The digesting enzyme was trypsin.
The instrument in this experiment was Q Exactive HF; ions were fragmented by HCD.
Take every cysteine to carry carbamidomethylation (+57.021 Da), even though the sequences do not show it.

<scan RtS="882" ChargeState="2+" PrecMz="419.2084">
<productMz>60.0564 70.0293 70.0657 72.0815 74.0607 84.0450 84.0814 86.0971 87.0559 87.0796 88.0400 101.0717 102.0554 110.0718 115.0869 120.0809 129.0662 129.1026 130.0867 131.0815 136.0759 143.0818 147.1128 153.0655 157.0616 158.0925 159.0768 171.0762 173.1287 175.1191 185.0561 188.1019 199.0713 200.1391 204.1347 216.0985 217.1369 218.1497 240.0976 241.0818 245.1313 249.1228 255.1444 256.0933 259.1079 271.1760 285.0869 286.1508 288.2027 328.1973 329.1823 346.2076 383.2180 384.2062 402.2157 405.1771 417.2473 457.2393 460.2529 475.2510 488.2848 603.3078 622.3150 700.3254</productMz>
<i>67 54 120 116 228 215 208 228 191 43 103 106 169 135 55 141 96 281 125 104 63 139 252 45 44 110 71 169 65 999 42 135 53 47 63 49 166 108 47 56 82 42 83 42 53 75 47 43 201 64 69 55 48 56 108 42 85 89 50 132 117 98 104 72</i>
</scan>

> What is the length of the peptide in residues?
Residues: 7.

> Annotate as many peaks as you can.
T immonium (74.06), E-H2O immonium (84.05), K-NH3 immonium (84.08), a1+ (87.06), Q immonium (101.07), E immonium (102.06), F immonium (120.08), y1-H2O+ (129.10), y1-NH3+ (130.09), y1+ (147.11), a2+ (188.10), b2-NH3+ (199.07), y2-H2O+ (200.14), b2+ (216.10), y2+ (218.15), y3-H2O+ (328.20), y3-NH3+ (329.18), y3+ (346.21), FEQ internal (405.18), y4-H2O+ (457.24), y4+ (475.25), y5+ (622.32)

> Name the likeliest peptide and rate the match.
{"NTFEQAK": "99%"}